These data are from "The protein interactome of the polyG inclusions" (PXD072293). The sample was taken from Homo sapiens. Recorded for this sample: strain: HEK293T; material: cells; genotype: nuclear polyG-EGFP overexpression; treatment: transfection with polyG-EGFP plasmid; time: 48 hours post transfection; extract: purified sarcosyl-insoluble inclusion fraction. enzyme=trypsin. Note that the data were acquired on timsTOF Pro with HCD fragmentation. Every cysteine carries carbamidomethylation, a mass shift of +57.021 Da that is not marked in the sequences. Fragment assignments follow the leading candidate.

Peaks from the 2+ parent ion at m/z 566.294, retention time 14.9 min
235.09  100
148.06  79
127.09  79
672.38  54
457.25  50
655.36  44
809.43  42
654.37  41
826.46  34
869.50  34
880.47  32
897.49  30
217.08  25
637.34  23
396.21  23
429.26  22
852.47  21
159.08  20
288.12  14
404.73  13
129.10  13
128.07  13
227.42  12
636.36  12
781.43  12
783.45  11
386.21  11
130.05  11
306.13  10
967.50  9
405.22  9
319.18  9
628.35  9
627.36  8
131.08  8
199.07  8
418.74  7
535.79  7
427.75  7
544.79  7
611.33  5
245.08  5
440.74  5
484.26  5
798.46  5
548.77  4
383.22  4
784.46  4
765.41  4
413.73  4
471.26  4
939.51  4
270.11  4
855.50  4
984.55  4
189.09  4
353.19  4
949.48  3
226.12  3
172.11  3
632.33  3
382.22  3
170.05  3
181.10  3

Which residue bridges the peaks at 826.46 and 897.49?
Between the peaks lies a gap of 71.03, matching alanine (A), for which the residue mass is 71.04.

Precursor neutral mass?
Neutral mass: 1130.573 Da; formula: (m/z − 1.00728) × 2.

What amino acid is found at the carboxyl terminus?
E, that is, glutamate.

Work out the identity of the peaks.
  148.06 y1 +E
  235.09 y2 +S
  306.13 y3 +A
  386.21 b3 +RTQ
  457.25 b4 +A
  655.36 b6 +PT
  826.46 b7 +K[+43.0058]
  413.73 b7^2
  897.49 b8 +A
  130.05 y1-18
  217.08 y2-18
  288.12 y3-18
  637.34 b6-18
  319.18 b6-18^2
  809.43 b7-17
  404.73 b7-18^2
  405.22 b7-17^2
  880.47 b8-17
  440.74 b8-17^2
  967.50 b9-17
  484.26 b9-17^2
  429.26 a4
  798.46 a7
  869.50 a8
  131.08 internal AS-28
  159.08 internal AS

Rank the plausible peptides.
RTQAPTK[+43.0058]ASE
Est. probability: 0.90